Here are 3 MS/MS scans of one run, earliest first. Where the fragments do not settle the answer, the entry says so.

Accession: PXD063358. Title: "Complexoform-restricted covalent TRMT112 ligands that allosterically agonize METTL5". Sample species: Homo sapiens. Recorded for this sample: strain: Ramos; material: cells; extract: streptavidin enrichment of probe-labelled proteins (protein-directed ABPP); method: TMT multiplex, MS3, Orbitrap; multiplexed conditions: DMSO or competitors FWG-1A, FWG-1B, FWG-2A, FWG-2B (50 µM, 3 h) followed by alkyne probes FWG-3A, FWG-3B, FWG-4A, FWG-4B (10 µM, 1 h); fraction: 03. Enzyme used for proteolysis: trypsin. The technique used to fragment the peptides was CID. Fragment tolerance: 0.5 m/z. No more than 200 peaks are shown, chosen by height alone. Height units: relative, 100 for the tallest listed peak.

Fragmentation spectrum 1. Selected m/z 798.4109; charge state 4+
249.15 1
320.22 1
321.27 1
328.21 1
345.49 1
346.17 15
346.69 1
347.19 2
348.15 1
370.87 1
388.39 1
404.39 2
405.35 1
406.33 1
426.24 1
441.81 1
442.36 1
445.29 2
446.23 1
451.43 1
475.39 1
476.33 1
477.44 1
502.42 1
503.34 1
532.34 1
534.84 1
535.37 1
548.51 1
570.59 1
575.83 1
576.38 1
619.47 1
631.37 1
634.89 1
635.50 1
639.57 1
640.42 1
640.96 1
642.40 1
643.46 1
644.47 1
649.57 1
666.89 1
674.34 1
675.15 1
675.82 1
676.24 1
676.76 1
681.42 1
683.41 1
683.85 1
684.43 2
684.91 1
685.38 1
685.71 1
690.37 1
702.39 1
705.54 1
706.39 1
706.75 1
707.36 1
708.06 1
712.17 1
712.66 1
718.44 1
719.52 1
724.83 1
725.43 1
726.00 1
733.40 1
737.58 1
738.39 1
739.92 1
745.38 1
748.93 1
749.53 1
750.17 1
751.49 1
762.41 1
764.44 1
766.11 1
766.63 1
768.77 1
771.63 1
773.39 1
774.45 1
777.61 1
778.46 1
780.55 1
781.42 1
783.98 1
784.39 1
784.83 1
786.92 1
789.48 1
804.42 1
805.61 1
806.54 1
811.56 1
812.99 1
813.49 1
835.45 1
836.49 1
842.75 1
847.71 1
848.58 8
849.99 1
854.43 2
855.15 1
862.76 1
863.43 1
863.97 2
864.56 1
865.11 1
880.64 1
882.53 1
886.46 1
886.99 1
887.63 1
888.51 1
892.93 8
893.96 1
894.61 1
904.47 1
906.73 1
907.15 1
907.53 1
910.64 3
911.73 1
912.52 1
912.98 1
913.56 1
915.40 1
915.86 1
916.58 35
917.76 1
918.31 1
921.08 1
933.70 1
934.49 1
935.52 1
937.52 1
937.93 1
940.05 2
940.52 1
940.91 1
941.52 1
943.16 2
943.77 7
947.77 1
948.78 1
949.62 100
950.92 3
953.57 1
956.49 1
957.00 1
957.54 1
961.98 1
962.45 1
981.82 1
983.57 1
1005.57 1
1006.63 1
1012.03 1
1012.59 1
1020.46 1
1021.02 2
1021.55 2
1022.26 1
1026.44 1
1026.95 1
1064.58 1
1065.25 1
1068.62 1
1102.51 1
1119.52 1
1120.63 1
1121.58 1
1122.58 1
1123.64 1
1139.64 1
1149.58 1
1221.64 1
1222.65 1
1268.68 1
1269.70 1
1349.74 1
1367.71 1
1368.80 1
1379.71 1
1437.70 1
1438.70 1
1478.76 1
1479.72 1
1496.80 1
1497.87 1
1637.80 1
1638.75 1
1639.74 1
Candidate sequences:
1) [TMTpro]-VAPAPAAADAEVEQTDAESK[TMTpro]DAVPTE (confidence 0.60)
Explained peaks:
346.17,y3
916.58,b22^3+

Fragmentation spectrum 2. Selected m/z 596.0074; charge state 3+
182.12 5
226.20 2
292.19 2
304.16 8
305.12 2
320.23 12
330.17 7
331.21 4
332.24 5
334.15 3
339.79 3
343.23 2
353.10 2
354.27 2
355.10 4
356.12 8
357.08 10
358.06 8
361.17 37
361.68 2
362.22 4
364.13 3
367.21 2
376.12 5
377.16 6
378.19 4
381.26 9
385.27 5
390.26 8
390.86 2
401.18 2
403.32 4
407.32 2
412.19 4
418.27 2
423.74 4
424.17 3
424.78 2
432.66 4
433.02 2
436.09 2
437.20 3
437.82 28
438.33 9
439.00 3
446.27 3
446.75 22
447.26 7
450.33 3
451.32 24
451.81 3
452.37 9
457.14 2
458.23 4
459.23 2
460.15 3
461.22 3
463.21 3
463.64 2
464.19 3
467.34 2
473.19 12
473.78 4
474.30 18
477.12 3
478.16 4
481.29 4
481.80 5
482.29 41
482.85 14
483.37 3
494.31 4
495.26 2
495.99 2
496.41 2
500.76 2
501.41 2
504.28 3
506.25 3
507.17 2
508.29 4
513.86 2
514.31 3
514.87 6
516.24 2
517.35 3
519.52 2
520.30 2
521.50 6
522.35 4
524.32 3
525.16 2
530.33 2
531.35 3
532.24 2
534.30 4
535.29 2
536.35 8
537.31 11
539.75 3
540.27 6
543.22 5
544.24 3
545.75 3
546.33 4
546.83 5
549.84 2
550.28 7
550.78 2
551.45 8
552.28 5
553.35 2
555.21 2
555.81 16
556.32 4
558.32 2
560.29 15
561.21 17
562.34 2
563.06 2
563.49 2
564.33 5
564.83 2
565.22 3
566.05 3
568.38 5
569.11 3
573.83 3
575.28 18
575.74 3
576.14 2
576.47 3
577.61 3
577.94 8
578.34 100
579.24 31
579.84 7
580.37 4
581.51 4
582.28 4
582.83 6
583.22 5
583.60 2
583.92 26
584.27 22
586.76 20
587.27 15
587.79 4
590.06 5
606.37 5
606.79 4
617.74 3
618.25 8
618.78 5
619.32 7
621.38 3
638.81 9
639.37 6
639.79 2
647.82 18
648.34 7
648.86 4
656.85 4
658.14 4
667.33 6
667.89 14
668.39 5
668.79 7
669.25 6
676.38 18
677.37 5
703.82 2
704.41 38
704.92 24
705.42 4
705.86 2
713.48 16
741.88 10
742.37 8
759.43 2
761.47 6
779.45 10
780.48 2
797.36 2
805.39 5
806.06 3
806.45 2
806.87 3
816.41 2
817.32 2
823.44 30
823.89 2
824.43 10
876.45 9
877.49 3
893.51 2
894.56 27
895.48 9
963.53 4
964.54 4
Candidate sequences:
1) [TMTpro]-LIM[Oxidation]TLAFTTLGER (confidence 0.99)
Modified residues: a TMTpro tag on the N-terminus and oxidation on M3; Molecular formula: C74[13C]7H137N17[15N]2O23S; Cleavages seen: 10 of 12; Organism: Homo sapiens
Explained peaks:
304.16,y2
361.17,y3
474.30,y4
575.28,y5
676.38,y6
823.44,y7
894.56,y8
418.27,b1
531.35,b2
779.45,b4
482.29,b6^2+
555.81,b7^2+
713.48,b10^2+
741.88,b11^2+
876.45,y8-18
704.41,b10-18^2+
390.26,a1
677.37,y6 M+1
780.48,b4 M+1
895.48,y8 M+1

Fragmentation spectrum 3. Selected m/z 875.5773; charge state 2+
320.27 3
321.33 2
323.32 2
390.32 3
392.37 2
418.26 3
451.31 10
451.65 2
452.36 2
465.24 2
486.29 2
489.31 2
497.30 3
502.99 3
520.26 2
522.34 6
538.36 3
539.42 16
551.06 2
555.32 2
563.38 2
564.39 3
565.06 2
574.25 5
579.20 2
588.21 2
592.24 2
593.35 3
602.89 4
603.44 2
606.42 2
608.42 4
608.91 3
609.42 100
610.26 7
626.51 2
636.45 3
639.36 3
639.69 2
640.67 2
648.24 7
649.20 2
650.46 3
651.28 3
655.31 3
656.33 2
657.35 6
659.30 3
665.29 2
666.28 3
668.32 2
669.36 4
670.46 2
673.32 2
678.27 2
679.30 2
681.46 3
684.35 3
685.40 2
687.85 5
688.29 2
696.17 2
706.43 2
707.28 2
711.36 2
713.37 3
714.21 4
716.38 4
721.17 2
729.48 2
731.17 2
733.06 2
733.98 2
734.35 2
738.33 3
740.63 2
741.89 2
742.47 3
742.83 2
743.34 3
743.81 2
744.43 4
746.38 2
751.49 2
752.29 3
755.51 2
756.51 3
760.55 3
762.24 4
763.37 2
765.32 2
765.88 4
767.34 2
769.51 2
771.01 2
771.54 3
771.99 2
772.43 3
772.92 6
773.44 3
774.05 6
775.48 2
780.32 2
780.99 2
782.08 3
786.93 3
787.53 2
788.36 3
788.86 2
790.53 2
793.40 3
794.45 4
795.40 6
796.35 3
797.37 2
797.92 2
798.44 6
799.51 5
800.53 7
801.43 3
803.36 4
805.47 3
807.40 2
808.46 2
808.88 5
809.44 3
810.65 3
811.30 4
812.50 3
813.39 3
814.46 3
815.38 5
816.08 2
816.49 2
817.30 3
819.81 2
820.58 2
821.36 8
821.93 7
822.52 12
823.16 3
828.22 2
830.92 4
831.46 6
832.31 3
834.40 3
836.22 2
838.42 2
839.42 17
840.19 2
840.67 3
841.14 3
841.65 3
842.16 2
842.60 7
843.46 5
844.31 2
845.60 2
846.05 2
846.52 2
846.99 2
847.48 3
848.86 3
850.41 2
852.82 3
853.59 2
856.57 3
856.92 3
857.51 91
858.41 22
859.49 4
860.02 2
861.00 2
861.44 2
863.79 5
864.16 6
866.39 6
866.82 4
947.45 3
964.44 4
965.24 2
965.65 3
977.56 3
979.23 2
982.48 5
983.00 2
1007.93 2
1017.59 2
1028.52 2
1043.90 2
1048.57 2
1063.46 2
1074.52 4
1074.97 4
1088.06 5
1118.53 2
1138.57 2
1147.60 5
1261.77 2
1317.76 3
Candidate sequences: none found